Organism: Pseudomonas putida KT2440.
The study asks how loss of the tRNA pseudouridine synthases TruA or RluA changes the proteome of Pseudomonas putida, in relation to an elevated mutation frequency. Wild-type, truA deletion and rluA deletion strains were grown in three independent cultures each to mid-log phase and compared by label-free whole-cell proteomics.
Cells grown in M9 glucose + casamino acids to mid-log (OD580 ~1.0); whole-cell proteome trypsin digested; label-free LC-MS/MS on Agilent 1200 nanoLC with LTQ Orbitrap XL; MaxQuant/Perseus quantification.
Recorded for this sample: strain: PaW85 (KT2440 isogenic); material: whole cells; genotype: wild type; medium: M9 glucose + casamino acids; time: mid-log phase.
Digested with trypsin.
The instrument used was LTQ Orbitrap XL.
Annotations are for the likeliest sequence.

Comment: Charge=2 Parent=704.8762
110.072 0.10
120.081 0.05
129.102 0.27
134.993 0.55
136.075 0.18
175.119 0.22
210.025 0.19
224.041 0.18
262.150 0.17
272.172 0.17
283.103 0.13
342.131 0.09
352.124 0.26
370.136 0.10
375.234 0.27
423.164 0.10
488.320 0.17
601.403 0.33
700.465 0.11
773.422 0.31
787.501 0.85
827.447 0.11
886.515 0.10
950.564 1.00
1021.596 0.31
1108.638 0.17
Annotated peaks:
y1	175.119
y2	262.150
y3	375.234
y4	488.320
y5	601.403
y6	700.465
y7	787.501
y8	950.564
y9	1021.596
y10	1108.638
b3-H2O	283.103
b4-H2O	370.136
immonium Y	136.075
Top candidate: EGNSAYSVLIISR
P(correct): 99%
PTMs: none
Formula: C61H101N17O21
Calculated mass: 1407.7358 Da
Mass error: +1.5 ppm
Explained intensity: 62%
Species: Pseudomonas putida
Precursor neutral mass: 1407.738 Da
Stretches of unproven order: E1-N3